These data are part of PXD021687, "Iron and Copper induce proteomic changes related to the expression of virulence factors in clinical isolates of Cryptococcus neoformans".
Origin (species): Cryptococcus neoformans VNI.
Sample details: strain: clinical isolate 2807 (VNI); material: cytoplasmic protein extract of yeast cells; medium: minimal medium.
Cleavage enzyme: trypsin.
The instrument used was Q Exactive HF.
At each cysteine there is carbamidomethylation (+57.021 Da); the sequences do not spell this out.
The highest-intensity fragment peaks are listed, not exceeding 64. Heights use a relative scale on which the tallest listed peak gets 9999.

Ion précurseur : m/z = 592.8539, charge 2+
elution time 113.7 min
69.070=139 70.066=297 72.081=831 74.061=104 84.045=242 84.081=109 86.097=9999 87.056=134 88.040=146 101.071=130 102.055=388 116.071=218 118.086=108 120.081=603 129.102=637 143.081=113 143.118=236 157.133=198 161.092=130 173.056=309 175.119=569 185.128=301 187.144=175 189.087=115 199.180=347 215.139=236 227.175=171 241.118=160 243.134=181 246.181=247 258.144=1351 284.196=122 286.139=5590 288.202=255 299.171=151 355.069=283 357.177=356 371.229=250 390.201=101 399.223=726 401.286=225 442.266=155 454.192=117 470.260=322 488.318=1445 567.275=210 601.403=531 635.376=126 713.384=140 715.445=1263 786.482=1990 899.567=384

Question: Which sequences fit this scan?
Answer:
1) DGLIANISLLR: 99%

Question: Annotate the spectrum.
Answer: 86.10 [imm. L/I] | 286.14 [b3] | 786.48 [y7] | 488.32 [y4] | 258.14 [a3] | 715.45 [y6] | 399.22 [b4] | 175.12 [y1] | 601.40 [y5] | 899.57 [y8] | 199.18 [LI-CO internal] | 470.26 [b5] | 173.06 [b2] | 185.13 [IA internal] | 288.20 [y2] | 371.23 [a4] | 401.29 [y3] | 567.28 [b6-NH3] | 157.13 [IA-CO internal] | 227.18 [LI internal] | 442.27 [a5] | 299.17 [IAN internal] | 88.04 [a1] | 87.06 [imm. N] | 284.20 [GLI internal]

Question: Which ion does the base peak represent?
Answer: m/z 86.097: imm. L/I, the immonium ion of leucine or isoleucine.

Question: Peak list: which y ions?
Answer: y1, y2, y3, y4, y5, y6, y7 and y8.

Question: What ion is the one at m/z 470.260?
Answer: m/z 470.260 is labelled b5, which refers to the first 5 residues (DGLIA), charge 1+.

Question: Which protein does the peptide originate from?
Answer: Transketolase (CNAG_00866, J9VRL7), residues 40 to 50; the same sequence is also encoded elsewhere (other genes: 1).